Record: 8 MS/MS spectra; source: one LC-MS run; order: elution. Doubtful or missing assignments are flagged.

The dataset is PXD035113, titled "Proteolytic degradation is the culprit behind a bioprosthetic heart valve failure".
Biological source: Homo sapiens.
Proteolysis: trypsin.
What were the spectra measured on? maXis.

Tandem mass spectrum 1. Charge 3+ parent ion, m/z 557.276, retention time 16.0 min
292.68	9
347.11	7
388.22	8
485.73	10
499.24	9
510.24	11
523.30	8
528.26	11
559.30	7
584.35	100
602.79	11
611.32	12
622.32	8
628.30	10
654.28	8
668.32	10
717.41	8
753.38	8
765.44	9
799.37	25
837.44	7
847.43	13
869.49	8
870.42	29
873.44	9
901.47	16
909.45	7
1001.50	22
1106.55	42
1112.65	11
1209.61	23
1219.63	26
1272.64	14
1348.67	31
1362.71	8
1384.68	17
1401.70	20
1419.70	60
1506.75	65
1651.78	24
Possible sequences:
  YSAELHVAH(+57.02)WNSAK (0.60)
Observed mass: 1668.806 Da
Explained peaks:
  799.37 y6
  870.42 y7
  1106.55 y9
  1219.63 y10
  1348.67 y11
  1401.70 y12-H2O
  1419.70 y12
  1506.75 y13

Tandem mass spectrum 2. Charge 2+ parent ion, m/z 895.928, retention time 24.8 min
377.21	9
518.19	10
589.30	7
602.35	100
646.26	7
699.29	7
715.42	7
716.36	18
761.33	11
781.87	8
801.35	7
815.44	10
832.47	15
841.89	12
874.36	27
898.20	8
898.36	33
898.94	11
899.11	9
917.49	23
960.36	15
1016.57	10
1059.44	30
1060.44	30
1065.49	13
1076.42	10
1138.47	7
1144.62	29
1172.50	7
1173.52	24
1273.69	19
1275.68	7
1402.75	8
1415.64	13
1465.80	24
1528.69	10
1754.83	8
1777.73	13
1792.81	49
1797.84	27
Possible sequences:
  DIC(+57.02)EEQVN(+0.98)SLPGSITK (0.85)
Theoretical neutral mass: 1789.8404 Da
Taxon: Homo sapiens
Observed mass: 1789.841 Da
Order not shown by the fragments: D1-I2, C3-E4, N8-S9, P11-K16
Explained peaks:
  518.19 b4
  602.35 y6
  715.42 y7
  781.87 y14++
  874.36 b7
  917.49 y9
  1016.57 y10
  1076.42 b9
  1144.62 y11

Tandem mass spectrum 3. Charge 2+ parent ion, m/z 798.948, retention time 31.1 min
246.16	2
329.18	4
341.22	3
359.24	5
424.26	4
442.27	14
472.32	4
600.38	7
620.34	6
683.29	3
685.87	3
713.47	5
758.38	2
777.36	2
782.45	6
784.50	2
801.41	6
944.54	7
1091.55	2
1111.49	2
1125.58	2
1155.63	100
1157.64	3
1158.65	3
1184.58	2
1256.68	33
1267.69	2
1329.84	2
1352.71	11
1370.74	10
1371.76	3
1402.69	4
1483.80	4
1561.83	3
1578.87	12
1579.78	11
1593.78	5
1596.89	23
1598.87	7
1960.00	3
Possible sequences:
  ILNTPNC(+57.02)ALQIVAR(+14.02) (0.70)
Observed mass: 1595.881 Da
Explained peaks:
  329.18 internal LNT
  341.22 b3
  359.24 y3
  424.26 b4-H2O
  442.27 b4
  472.32 y4
  600.38 y5
  620.34 y11-NH3++
  685.87 y12++
  713.47 y6
  784.50 y7
  944.54 y8
  1125.58 b10
  1155.63 y10
  1256.68 y11
  1352.71 y12-H2O
  1370.74 y12
  1483.80 y13
  1596.89 parent

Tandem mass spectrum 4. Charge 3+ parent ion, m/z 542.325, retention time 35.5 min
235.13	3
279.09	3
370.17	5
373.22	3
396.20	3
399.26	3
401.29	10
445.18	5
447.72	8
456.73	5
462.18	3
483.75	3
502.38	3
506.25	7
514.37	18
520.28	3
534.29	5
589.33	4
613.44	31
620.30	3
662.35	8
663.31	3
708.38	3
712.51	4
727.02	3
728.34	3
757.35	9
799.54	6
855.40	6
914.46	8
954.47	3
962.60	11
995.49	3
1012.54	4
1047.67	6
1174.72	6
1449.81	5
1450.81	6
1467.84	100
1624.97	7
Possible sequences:
  DLNRRLQDVLLLR with an M+1 precursor (0.40)
  DLN(+0.98)RRLQDVLLLR (0.30)
  DLNRRLQ(+0.98)DVLLLR (0.10)
The 1 Da shift has two readings: isotope or deamidation.
Observed mass: 1623.953 Da (M+1 peak)
Explained peaks (best match):
  401.29 y3
  514.37 y4
  613.44 y5

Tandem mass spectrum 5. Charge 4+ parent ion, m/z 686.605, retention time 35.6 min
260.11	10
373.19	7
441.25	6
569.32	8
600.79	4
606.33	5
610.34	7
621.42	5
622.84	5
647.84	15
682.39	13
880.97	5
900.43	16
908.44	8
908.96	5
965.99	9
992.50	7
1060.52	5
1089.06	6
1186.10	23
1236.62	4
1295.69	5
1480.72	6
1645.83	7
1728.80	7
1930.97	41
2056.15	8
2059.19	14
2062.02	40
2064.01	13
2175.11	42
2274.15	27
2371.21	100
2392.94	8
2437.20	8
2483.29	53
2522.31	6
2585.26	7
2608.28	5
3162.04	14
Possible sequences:
  C(+57.02)VLPVLMDGIQSHPQKPFYTVGEK (0.90)
Theoretical neutral mass: 2742.3873 Da
Taxon: Homo sapiens
Observed mass: 2742.391 Da
Order not shown by the fragments: C1-V2, D8-I10, Q11-K24
Explained peaks:
  260.11 b2
  373.19 b3
  441.25 internal PVLM
  569.32 b5
  682.39 b6
  965.99 y17++
  1186.10 y21++
  1645.83 y14
  1930.97 y17
  2062.02 y18
  2175.11 y19
  2274.15 y20
  2371.21 y21

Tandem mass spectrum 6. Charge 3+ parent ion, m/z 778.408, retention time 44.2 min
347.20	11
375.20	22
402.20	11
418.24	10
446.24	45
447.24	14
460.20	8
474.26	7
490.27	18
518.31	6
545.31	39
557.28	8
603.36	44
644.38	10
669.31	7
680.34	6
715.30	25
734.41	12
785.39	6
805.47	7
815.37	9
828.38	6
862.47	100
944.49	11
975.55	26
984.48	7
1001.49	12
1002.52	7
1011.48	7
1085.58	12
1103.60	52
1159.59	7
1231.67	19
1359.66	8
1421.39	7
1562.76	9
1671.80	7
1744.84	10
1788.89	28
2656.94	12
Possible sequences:
  GFVAAVVN(+0.98)GSAQGAQIGAMLMAIR (0.85)
  GFVAAVVNGSAQ(+0.98)GAQIGAMLMAIR (0.05)
The fragments leave the site open.
Theoretical neutral mass: 2332.2032 Da
Taxon: Homo sapiens
Observed mass: 2332.202 Da
Order not shown by the fragments: G1-A4, N8-Q12, G17-A18, M21-R24
Explained peaks (best match):
  347.20 a4
  375.20 b4
  418.24 a5
  446.24 b5
  490.27 y4
  545.31 b6
  603.36 y5
  644.38 b7
  734.41 y6
  862.47 y8
  944.49 y19++
  975.55 y9
  1103.60 y10
  1159.59 b13
  1231.67 y12
  1788.89 y18

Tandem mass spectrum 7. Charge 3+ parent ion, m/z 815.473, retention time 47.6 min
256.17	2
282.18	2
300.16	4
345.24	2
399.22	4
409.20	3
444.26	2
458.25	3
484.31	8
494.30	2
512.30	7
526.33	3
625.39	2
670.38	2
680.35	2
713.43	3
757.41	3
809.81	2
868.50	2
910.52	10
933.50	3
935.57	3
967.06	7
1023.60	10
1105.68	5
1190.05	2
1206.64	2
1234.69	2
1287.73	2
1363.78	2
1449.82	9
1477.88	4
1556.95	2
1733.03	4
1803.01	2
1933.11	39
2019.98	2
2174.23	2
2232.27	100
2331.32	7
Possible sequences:
  LVGEILSAVLSQEGINILTHLPK (0.90)
Theoretical neutral mass: 2443.4050 Da
Taxon: Homo sapiens
Observed mass: 2443.397 Da
Order not shown by the fragments: G3-E4, A8-L10, S11-Q12, G14-I15, N16-K23
Explained peaks:
  300.16 internal GEI
  399.22 b4
  484.31 a5
  494.30 b5-H2O
  512.30 b5
  625.39 b6
  809.81 parent-NH3+++
  910.52 y17++
  935.57 y8
  967.06 y18++
  1023.60 y19++
  1105.68 y10
  1234.69 y11
  1449.82 y13
  1733.03 y16
  1803.01 y17-NH3
  1933.11 y18
  2232.27 y21
  2331.32 y22

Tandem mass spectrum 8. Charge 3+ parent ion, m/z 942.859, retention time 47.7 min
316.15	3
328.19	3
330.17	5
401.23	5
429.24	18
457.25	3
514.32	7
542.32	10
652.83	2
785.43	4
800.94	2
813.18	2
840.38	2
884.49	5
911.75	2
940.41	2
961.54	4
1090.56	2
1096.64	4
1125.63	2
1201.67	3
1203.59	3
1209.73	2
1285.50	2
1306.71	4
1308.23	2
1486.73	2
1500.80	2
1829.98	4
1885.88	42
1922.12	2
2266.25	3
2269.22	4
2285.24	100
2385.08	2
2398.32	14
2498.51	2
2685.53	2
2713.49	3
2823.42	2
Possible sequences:
  ITDVIPSEAINELTVLVLVNTIYFK plus a sodium ion in place of a proton (+21.982 Da), site not determined (0.40)
Observed mass: 2825.555 Da
Explained peaks:
  316.15 internal TDV
  328.19 internal DVI
  330.17 b3
  429.24 b4
  457.25 y3
  514.32 a5
  542.32 b5
  785.43 y6
  884.49 y7
  1096.64 y9
  1209.73 y10
  1306.71 y23++
  1829.98 b17
  2285.24 y20
  2398.32 y21
  2713.49 y24